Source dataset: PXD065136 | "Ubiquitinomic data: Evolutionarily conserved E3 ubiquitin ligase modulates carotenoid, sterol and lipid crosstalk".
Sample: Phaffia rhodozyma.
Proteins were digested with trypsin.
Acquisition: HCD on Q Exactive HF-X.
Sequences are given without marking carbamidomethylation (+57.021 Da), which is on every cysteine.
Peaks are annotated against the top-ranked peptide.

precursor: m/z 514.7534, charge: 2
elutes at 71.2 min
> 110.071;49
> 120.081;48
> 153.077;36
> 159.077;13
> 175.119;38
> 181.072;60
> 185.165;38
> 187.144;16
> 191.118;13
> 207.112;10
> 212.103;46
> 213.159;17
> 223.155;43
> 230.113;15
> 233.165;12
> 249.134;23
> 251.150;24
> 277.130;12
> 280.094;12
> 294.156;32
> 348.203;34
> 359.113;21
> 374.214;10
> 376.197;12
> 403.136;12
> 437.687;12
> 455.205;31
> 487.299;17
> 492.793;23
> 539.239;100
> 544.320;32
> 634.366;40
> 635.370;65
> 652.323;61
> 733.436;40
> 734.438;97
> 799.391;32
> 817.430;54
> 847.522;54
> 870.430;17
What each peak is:
  175.119 y1 +R
  539.239 y4 +GFC
  652.323 y5 +L
  799.391 y6 +F
  870.430 y7 +A
  159.077 b2 +AS
  230.113 b3 +A
  212.103 b3-H2O
  120.081 immonium F
Peptide call: ASAFLGFCR (high, 99%)
Elemental formula: C46H69N13O12S; Mass error: +1.3 ppm; Intensity explained: 28%; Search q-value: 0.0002; Neutral mass: 1027.492 Da; Order not shown by the fragments: A1-S2, G6-C8